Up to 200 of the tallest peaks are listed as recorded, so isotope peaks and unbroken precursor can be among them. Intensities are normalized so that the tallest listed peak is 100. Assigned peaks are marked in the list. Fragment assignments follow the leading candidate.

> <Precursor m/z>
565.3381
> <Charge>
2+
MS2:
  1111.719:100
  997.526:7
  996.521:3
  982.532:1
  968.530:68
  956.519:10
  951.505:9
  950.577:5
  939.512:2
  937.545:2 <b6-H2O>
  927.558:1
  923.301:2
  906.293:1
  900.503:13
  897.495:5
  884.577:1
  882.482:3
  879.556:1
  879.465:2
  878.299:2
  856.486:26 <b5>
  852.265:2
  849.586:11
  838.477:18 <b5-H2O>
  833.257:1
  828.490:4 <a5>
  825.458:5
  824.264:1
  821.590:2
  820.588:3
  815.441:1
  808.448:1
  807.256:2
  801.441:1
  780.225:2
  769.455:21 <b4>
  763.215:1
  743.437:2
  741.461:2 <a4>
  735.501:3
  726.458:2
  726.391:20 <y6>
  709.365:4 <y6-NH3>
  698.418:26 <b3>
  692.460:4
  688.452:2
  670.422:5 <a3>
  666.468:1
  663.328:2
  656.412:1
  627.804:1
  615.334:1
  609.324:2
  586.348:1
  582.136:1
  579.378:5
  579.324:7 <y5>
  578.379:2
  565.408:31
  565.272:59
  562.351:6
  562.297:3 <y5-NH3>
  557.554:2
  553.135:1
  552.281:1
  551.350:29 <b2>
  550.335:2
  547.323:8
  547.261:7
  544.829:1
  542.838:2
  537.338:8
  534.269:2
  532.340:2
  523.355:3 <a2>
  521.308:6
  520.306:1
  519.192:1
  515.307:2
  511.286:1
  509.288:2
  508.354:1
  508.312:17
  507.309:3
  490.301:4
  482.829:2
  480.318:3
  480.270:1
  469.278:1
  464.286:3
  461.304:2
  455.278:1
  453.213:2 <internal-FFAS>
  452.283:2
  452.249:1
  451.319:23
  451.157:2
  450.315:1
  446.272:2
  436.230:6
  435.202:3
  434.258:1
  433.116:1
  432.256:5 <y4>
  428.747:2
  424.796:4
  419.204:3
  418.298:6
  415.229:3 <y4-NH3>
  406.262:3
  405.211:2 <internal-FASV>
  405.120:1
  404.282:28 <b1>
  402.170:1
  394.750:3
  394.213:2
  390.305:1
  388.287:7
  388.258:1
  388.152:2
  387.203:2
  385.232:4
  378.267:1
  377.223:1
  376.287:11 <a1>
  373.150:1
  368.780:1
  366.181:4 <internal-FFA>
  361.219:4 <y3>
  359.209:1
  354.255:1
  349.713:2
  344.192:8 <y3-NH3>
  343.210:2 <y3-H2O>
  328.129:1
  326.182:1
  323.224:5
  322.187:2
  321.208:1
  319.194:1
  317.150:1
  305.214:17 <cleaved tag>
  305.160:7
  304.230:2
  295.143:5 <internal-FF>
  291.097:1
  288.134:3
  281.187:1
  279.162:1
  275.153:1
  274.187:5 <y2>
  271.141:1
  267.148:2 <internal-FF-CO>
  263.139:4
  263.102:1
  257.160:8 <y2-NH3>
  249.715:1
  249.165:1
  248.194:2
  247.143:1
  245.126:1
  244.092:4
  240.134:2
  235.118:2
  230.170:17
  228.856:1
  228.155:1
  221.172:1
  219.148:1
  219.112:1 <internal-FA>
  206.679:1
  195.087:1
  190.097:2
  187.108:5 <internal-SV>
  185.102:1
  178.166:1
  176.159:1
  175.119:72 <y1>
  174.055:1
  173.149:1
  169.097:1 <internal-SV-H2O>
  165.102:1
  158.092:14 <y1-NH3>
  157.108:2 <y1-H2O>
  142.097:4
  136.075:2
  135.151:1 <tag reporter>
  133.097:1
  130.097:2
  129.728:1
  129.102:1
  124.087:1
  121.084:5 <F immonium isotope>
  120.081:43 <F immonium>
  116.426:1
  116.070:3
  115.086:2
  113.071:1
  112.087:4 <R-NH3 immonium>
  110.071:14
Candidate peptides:
1. [+304.2071]-VFFASVR (0.99)
Monoisotopic mass: 1128.6616 Da
Error: +0.0 ppm
Matched intensity: 38%
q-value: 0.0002
Observed mass: 1128.662 Da

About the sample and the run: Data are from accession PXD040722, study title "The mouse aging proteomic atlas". Sample source (organism): Mus musculus. The sample: strain: C57BL/6J; genotype: wild type; mixed in run: ages 6, 15, 24 and 30 months. Digest: trypsin. The data come from Orbitrap Fusion Lumos.